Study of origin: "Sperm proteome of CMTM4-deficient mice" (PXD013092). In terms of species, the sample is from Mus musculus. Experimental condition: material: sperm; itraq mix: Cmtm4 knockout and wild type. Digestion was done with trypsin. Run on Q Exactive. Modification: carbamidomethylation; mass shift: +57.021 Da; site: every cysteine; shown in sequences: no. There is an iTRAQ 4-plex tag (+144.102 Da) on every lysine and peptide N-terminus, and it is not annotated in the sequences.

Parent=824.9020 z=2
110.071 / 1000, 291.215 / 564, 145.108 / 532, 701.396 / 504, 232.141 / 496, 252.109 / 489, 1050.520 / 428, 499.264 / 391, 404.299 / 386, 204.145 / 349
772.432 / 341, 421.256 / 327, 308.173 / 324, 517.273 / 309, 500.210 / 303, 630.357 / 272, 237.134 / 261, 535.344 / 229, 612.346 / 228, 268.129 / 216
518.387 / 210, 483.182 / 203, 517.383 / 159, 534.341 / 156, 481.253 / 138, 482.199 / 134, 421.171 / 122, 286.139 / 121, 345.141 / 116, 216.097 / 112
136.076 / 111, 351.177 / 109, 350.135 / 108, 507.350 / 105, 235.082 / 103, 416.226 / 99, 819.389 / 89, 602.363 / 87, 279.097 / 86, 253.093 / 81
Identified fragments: 110.07 -> imm H; 136.08 -> imm Y; 145.11 -> whole tag; 204.15 -> a1; 216.10 -> NT internal; 232.14 -> b1; 237.13 -> VH internal; 252.11 -> HN internal; 268.13 -> PST-18 internal; 279.10 -> YD internal; 286.14 -> PST internal; 345.14 -> y3-18; 350.14 -> AYD internal; 351.18 -> VHN internal; 416.23 -> b3; 421.17 -> AAYD internal; 482.20 -> y4-18; 483.18 -> y4-17; 499.26 -> b4-18; 500.21 -> y4; 517.27 -> b4; 602.36 -> a5; 612.35 -> b5-18; 630.36 -> b5; 701.40 -> b6; 772.43 -> b7; 1050.52 -> b9
Best hit: SPSTIAAYDVHNTE, 99%
PTMs: only the fixed ones
Chemical formula: C68[13C]3H109N18[15N]O26
Calculated mass: 1647.7862 Da
Error: +2.0 ppm
Bonds covered: 8 of 13
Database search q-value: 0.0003
Observed mass: 1647.789 Da
Residues whose order the peaks leave open: P2-S3, Y8-D9, H11-E14